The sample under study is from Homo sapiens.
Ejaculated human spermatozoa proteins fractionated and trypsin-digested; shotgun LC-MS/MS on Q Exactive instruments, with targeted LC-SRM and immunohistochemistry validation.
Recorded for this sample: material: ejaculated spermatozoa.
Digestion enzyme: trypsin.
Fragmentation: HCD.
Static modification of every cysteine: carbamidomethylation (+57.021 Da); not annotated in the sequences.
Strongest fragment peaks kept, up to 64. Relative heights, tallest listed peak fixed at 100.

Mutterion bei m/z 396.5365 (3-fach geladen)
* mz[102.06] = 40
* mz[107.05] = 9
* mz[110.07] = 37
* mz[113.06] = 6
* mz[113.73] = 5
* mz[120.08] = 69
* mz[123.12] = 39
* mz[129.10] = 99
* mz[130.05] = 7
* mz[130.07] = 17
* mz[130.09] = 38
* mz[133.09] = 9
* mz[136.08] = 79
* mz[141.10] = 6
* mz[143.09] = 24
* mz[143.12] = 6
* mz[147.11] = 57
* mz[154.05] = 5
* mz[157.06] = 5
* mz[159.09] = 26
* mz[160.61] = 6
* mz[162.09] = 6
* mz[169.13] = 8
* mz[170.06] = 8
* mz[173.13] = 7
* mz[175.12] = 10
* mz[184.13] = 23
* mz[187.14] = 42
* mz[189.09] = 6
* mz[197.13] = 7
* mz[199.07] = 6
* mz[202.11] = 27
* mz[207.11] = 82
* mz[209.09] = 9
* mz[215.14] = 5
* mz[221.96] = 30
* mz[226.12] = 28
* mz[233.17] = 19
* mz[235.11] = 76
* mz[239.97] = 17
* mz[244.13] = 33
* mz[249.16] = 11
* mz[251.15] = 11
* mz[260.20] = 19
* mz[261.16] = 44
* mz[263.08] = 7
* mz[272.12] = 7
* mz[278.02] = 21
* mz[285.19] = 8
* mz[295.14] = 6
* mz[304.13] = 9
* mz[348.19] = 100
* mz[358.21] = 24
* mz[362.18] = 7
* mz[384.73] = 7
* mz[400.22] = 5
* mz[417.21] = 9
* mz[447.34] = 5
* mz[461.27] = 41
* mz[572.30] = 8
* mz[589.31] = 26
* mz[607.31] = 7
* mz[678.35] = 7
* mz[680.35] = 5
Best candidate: SFLYSELSNK
Conf.: 0.99
Other possibilities: none found
Mods: none
Formula: C54H82N12O18
Calculated monoisotopic mass: 1186.5870 Da
Matched intensity: 54%
Protein: A-kinase anchor protein 4 (AKAP4, Q5JQC9)
Residues: 300-309
Organism: Homo sapiens
Fragment matches:
- 102.06: Imm-E
- 120.08: Imm-F
- 129.10: y1-H2O
- 130.09: y1-NH3
- 136.08: Imm-Y
- 147.11: y1
- 207.11: a2
- 235.11: b2
- 244.13: y2-NH3
- 261.16: y2
- 348.19: b3
- 461.27: y4
- 572.30: y5-H2O